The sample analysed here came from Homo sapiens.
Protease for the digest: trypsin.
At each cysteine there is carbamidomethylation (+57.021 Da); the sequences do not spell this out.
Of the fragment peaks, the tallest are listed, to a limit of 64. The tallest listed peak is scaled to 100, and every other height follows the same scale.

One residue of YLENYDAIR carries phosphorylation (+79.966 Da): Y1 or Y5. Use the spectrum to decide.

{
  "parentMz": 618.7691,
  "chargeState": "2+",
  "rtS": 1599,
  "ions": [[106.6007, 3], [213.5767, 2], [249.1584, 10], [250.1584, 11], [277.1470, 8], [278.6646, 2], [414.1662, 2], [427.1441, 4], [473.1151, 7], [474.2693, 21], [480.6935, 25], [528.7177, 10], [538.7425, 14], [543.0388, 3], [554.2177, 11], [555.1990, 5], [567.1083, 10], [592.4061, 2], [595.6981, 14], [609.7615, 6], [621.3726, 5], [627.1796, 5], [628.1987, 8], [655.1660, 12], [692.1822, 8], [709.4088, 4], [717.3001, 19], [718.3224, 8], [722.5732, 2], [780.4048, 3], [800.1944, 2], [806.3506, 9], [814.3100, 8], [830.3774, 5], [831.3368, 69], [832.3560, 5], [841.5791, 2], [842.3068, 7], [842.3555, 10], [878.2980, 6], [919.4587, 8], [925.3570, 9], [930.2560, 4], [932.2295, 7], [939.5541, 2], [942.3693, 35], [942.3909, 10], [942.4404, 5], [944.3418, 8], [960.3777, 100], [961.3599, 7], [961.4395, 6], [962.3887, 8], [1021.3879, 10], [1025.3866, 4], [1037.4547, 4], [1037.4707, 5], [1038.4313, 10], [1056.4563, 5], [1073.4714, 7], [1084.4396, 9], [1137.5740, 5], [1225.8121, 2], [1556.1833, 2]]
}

The modification is assigned to Y5: YLENY(ph)DAIR. Compatible with y7^2 at 480.6935, y6 at 831.3368 and y7 at 960.3777: Y5. Not compatible: Y1.

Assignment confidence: very strong
Peaks accounted for: 249.1584 (a2), 474.2693 (y4), 480.6935 (y7^2), 528.7177 (y8-17^2), 609.7615 (p-18^2), 717.3001 (y5), 814.3100 (y6-17), 831.3368 (y6), 878.2980 (b6), 942.3693 (y7-18), 960.3777 (y7), 1056.4563 (y8-17), 1073.4714 (y8)